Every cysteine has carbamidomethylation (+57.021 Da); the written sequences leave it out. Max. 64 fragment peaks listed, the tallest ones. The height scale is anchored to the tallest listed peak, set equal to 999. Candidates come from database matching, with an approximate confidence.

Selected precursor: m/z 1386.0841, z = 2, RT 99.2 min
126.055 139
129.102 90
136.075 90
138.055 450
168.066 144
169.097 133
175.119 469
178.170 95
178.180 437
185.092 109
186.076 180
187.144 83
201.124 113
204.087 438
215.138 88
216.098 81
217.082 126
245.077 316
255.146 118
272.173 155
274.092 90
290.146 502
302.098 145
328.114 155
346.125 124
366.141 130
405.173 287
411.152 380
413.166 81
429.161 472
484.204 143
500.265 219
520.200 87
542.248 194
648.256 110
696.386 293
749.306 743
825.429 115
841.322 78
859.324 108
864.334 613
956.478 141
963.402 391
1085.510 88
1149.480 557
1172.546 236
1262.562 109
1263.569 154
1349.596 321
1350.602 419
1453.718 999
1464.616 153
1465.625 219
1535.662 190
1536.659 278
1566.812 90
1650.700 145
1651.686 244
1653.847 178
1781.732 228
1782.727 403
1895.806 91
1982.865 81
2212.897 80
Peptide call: DETTIDDSIMDADSLWVDTQDDDR, probability 99%
Mods: none | Elemental formula: C112H171N29O51S | Bonds covered: 17 of 23 | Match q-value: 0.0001 | Residues whose order the peaks leave open: D1-E2, T4-I9
Assignments: 175.119 y1, 290.146 y2, 405.173 y3, 520.200 y4, 648.256 y5, 749.306 y6, 864.334 y7, 963.402 y8, 1149.480 y9, 1262.562 y10, 1349.596 y11, 1464.616 y12, 1535.662 y13, 1650.700 y14, 1781.732 y15, 245.077 b2, 346.125 b3, 328.114 b3-H2O, 429.161 b4-H2O, 542.248 b5-H2O, 859.324 b8-H2O, 217.082 a2, 187.144 int TI-CO, 201.124 int SI, 215.138 int TI, 302.098 int DAD, 1263.569 y10 isotope, 1350.602 y11 isotope, 1465.625 y12 isotope, 1536.659 y13 isotope, 1782.727 y15 isotope

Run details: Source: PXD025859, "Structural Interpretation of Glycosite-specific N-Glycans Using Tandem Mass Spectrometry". Sample conditions: organism: Mus musculus; material: brain; treatment: hexosaminidase. Enzymatic digestion was performed using trypsin. Spectra from Orbitrap Fusion Lumos, fragmentation method HCD.